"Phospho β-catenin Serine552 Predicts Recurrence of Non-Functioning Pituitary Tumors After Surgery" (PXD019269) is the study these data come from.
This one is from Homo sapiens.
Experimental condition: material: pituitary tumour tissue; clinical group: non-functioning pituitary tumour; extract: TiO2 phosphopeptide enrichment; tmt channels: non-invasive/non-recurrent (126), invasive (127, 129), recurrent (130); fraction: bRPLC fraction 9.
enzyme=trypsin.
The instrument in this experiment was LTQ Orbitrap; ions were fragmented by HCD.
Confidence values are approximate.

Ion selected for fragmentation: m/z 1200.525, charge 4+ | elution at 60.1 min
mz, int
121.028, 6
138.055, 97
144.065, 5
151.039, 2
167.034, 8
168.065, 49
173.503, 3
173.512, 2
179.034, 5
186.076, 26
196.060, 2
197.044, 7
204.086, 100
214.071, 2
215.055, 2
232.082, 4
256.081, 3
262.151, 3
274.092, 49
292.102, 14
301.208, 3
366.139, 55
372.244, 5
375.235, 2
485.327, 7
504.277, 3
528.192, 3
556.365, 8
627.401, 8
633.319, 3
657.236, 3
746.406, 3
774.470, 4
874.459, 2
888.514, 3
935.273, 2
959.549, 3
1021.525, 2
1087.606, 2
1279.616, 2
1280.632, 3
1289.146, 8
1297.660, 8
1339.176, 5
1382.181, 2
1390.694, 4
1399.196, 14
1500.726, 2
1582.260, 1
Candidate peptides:
1) (tmt)-AALAAFNAQNN(HexNAc4Hex5NeuAc2)GSNFQLEEISR - 90%
PTMs: a TMT 6/10/11-plex tag on the N-terminus and an N-glycan of composition HexNAc4Hex5NeuAc2 on N11 | Formula: C193[13C]4H313N38[15N]O98
Peak labels:
HexNAc fragment oxonium: 138.055
HexNAc fragment oxonium: 144.065
HexNAc-2H2O oxonium: 168.065
HexNAc-H2O oxonium: 186.076
HexNAc oxonium: 204.086
y2: 262.151
NeuAc-H2O oxonium: 274.092
NeuAc oxonium: 292.102
b1: 301.208
HexHexNAc oxonium: 366.139
b2: 372.244
y3: 375.235
b3: 485.327
y4: 504.277
Hex2HexNAc oxonium: 528.192
b4: 556.365
b5: 627.401
y5: 633.319
HexHexNAcNeuAc oxonium: 657.236
y6: 746.406
b6: 774.470
y7: 874.459
b7: 888.514
b8: 959.549
y8: 1021.525
b9: 1087.606
y11: 1279.616
Y1^2+: 1399.196
Y2^2+: 1500.726